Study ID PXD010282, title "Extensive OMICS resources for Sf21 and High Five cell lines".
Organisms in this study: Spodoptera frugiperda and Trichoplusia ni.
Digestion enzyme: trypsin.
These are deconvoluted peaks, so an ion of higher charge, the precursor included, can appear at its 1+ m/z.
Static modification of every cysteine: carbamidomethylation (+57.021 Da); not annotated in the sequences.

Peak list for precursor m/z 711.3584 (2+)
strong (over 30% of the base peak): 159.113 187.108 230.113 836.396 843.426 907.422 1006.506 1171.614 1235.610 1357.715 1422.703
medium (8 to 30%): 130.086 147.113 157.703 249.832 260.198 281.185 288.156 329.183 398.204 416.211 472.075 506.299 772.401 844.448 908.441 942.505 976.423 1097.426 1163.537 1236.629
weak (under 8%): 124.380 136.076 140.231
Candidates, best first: {"SVTQVAHEM[+15.9949]YLK": 0.99}
Formula: C62H100N16O20S
Calculated monoisotopic mass: 1420.7021 Da
Bond coverage: 6 of 11
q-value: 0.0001
Protein's organism: Trichoplusia ni
Order not fixed by the main ion series: S1-V2, V5-A6, H7-Y10
Identified fragments: y1-17 at 130.086 | immonium Y at 136.076 | y1 at 147.113 | a2 at 159.113 | b2 at 187.108 | internal TQ at 230.113 | y2 at 260.198 | b3 at 288.156 | internal VTQ at 329.183 | b4-18 at 398.204 | b4 at 416.211 | y4-64 at 506.299 | y6-64 at 772.401 | y6 at 836.396 | y8-64 at 942.505 | y8 at 1006.506 | y10-64 at 1171.614 | y10 at 1235.610